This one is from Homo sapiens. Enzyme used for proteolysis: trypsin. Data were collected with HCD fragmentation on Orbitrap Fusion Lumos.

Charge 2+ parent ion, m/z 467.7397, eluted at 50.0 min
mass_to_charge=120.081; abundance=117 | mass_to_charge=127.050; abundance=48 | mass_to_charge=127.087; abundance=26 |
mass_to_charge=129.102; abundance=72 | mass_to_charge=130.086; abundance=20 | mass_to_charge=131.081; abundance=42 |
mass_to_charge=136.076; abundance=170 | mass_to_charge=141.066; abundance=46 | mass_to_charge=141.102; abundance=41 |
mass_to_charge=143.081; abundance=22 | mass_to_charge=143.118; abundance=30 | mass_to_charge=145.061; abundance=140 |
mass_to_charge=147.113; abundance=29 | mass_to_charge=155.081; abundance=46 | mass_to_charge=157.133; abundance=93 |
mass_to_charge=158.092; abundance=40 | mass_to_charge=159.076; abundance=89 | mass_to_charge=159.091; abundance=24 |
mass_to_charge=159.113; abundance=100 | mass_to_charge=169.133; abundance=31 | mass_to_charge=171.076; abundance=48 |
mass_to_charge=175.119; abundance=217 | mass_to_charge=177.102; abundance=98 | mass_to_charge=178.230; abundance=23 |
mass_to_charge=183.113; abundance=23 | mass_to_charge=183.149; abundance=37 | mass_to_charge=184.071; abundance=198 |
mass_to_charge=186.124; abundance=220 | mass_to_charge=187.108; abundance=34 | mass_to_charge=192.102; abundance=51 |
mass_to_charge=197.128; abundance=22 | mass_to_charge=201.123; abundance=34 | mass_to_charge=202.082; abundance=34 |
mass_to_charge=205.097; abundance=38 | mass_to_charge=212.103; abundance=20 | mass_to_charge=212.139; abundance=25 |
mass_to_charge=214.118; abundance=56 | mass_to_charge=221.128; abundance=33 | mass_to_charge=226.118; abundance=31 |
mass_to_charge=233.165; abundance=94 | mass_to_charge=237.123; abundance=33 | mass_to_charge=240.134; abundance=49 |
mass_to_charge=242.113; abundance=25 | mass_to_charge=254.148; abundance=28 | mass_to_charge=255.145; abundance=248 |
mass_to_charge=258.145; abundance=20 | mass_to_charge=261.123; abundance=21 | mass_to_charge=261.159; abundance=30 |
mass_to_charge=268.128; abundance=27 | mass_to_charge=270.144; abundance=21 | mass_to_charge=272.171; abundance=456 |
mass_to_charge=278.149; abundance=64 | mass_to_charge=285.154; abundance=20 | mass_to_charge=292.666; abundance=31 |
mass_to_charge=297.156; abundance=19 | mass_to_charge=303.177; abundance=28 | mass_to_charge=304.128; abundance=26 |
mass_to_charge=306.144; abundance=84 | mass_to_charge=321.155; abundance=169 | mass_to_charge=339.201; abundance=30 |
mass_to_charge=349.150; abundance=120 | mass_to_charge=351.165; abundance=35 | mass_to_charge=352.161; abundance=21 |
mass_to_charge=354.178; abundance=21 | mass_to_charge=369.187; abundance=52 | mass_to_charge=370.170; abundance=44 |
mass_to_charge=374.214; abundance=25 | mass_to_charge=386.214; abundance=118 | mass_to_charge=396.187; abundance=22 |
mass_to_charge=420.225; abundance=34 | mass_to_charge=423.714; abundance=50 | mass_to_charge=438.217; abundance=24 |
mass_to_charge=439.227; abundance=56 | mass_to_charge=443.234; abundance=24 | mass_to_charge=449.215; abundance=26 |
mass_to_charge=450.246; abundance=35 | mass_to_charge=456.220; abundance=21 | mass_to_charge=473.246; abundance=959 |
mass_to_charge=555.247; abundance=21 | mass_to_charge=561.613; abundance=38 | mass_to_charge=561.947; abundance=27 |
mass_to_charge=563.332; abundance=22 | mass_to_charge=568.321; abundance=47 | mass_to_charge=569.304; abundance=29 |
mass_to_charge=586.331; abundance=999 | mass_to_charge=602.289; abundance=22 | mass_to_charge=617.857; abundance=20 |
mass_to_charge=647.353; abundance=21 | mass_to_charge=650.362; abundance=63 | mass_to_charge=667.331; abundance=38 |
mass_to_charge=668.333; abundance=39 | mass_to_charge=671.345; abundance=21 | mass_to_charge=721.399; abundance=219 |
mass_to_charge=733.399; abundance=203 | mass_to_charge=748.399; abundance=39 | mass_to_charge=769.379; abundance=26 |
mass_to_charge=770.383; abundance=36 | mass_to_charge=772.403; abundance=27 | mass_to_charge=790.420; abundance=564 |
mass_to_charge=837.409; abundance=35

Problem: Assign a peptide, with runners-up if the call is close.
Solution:
1. [+43.0058]-TGFLSNPR | 90%

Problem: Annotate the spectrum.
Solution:
* 120.08 = immonium F
* 145.06 = b1
* 158.09 = y1-NH3
* 175.12 = y1
* 177.10 = int GF-CO
* 183.11 = int LS-H2O
* 184.07 = b2-H2O
* 201.12 = int LS
* 202.08 = b2
* 205.10 = int GF
* 212.10 = int NP
* 233.17 = int FL-CO
* 255.15 = y2-NH3
* 261.16 = int FL
* 272.17 = y2
* 285.15 = y5-NH3 2+
* 321.16 = a3
* 349.15 = b3
* 369.19 = y3-NH3
* 386.21 = y3
* 456.22 = y4-NH3
* 473.25 = y4
* 568.32 = y5-H2O
* 569.30 = y5-NH3
* 586.33 = y5
* 733.40 = y6
* 772.40 = y7-H2O
* 790.42 = y7

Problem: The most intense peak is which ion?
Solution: Peak m/z 586.331 -> y5: the last 5 residues (LSNPR), charge 1+.

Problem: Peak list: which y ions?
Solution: y1, y2, y3, y4, y5, y6 and y7.